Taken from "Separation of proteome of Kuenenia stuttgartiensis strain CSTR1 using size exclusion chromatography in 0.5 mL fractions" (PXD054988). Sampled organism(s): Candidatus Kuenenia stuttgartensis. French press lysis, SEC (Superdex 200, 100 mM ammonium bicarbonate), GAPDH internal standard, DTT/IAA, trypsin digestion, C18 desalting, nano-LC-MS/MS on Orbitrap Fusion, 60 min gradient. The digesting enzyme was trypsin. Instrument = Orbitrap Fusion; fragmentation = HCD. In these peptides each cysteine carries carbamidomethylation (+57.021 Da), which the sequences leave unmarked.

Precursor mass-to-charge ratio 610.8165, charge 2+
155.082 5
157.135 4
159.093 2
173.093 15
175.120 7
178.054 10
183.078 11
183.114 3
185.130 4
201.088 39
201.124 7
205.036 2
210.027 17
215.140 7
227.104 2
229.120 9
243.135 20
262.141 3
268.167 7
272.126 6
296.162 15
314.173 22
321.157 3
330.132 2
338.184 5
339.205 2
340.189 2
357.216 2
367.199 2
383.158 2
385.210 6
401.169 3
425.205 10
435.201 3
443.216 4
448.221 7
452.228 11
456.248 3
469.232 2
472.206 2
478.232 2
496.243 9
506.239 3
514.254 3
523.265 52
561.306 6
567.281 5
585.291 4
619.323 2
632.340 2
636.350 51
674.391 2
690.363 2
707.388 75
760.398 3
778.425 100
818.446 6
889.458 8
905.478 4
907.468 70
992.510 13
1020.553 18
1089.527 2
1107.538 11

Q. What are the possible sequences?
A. EALEAAIANYR
Certainty: 0.99
Could also be: n/a

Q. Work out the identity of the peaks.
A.
  157.135 AL-CO internal
  173.093 a(2)
  175.120 y(1)
  183.078 b(2)-H2O
  185.130 AL internal
  201.088 b(2)
  215.140 LE-CO internal
  243.135 LE internal
  272.126 EAA internal
  296.162 b(3)-H2O
  314.173 b(3)
  321.157 y(2)-NH3
  338.184 y(2)
  385.210 ALEA internal
  425.205 b(4)-H2O
  435.201 y(3)-NH3
  443.216 b(4)
  452.228 y(3)
  496.243 b(5)-H2O
  506.239 y(4)-NH3
  514.254 b(5)
  523.265 y(4)
  567.281 b(6)-H2O
  585.291 b(6)
  619.323 y(5)-NH3
  636.350 y(5)
  690.363 y(6)-NH3
  707.388 y(6)
  778.425 y(7)
  889.458 y(8)-H2O
  907.468 y(8)
  1020.553 y(9)

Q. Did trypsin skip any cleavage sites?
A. No missed sites.